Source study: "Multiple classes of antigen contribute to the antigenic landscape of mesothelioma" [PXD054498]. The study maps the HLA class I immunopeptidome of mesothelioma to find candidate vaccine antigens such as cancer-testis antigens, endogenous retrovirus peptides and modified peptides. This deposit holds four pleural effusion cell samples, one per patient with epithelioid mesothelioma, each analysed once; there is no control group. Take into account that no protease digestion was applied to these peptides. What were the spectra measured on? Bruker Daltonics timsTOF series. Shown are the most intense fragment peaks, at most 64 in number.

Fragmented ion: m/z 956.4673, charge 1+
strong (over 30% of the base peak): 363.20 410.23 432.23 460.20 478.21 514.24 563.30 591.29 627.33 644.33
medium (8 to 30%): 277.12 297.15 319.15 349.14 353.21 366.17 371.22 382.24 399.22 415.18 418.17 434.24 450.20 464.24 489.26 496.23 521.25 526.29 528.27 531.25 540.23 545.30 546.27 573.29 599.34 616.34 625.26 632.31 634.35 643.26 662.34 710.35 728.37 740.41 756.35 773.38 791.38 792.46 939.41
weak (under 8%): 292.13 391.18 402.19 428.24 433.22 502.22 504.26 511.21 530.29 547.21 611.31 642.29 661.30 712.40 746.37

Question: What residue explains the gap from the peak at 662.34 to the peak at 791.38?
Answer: The match is glutamate (E): gap 129.04, residue mass 129.04.

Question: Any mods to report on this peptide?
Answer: No reportable modification.

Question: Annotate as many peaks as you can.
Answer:
- 366.17: y3
- 643.26: y6
- 756.35: y7
- 371.22: b4
- 428.24: b5
- 591.29: b6
- 662.34: b7
- 791.38: b8
- 511.21: y4-H2O
- 625.26: y6-H2O
- 353.21: b4-H2O
- 410.23: b5-H2O
- 573.29: b6-H2O
- 644.33: b7-H2O
- 773.38: b8-H2O
- 563.30: a6
- 634.35: a7
- 939.41: precursor-NH3
- 349.14: int(GGYA)

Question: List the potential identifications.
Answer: SIIGGYAEF - 0.99

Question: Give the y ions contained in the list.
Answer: y3, y6 and y7.

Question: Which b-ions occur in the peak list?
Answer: b4, b5, b6, b7 and b8.